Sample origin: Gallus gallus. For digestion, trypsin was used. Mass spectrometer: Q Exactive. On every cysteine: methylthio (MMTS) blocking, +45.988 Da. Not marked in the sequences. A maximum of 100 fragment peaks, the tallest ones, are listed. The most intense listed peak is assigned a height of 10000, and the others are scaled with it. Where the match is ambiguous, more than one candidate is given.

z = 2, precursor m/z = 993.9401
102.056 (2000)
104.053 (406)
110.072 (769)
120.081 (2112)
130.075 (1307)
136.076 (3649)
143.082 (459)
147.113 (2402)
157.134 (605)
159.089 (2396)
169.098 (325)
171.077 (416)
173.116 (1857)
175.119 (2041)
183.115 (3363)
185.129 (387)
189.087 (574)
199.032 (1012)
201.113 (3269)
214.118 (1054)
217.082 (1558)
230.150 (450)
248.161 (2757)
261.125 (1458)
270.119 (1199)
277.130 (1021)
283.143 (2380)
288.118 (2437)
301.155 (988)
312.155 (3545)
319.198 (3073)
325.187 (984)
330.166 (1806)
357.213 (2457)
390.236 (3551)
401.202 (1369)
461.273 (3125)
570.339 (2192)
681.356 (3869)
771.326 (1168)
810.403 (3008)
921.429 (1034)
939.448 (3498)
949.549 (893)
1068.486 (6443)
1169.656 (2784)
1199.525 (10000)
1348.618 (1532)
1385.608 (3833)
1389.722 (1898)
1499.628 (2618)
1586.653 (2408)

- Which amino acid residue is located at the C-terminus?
  That is lysine (K).

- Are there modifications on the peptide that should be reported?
  No, none.

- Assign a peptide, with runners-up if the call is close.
  - LSEASNWMEEEGYAAATK, high

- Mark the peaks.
  147.113: y1+ +K, 248.161: y2+ +T, 319.198: y3+ +A, 390.236: y4+ +A, 461.273: y5+ +A, 681.356: y7+ +GY, 810.403: y8+ +E, 939.448: y9+ +E, 1068.486: y10+ +E, 1199.525: y11+ +M, 1385.608: y12+ +W, 330.166: b3+ +LSE, 401.202: b4+ +A, 230.150: y2-H2O+, 921.429: y9-H2O+, 183.115: b2-H2O+, 312.155: b3-H2O+, 771.326: b7-NH3+, 143.082: int. AA, 189.087: int. SE-CO, 214.118: int. AAA, 217.082: int. SE, 288.118: int. SEA, 102.056: imm E, 104.053: imm M, 136.076: imm Y, 159.089: imm W

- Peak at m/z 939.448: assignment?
  Peak at m/z 939.448, assigned y9+: the last 9 residues (EEGYAAATK), charge 1+.